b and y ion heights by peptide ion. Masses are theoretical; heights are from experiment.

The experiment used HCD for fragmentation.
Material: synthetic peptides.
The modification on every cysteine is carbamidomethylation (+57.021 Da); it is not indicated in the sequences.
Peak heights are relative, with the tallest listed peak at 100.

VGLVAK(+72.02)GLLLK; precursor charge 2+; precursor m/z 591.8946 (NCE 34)
147.113 15 y(1)
157.097 13 b(2)
260.197 12 y(2)
270.181 53 b(3)
369.250 4 b(4)
372.255 2 y(6)++
373.281 13 y(3)
407.773 3 y(7)++
440.287 1 b(5)
457.308 3 y(8)++
486.365 5 y(4)
543.386 32 y(5)
697.424 1 b(7)
743.503 34 y(6)
810.508 1 b(8)
814.540 100 y(7)
913.608 58 y(8)
1026.692 9 y(9)
1083.714 30 y(10)

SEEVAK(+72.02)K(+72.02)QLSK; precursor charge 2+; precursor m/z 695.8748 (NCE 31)
147.113 48 y(1)
217.082 87 b(2)
234.145 28 y(2)
346.124 100 b(3)
347.229 11 y(3)
445.193 16 b(4)
473.782 5 y(7)++
475.287 14 y(4)
516.230 7 b(5)
523.316 1 y(8)++
675.404 26 y(5)
716.346 14 b(6)
875.520 34 y(6)
916.462 5 b(7)
946.557 65 y(7)
1045.625 20 y(8)
1174.668 3 y(9)

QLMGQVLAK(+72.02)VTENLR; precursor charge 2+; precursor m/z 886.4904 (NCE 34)
175.119 100 y(1)
242.150 46 b(2)
288.203 32 y(2)
430.212 26 b(4)
731.405 36 y(6)
931.521 36 y(7)
1002.558 69 y(8)
1115.642 98 y(9)
1214.710 55 y(10)
1399.790 42 y(12)
1530.831 43 y(13)

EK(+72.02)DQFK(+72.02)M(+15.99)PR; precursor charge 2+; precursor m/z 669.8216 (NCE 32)
175.119 47 y(1)
272.172 100 y(2)
287.129 1 b(4)++
330.166 12 b(2)
383.699 2 y(5)++
419.207 58 y(3)
445.193 9 b(3)
447.729 1 y(6)++
573.251 3 b(4)
582.766 1 b(8)++
605.300 15 y(8)++
619.323 41 y(4)
720.320 3 b(5)
766.392 39 y(5)
894.450 23 y(6)
920.436 2 b(6)
1009.477 47 y(7)
1067.471 2 b(7)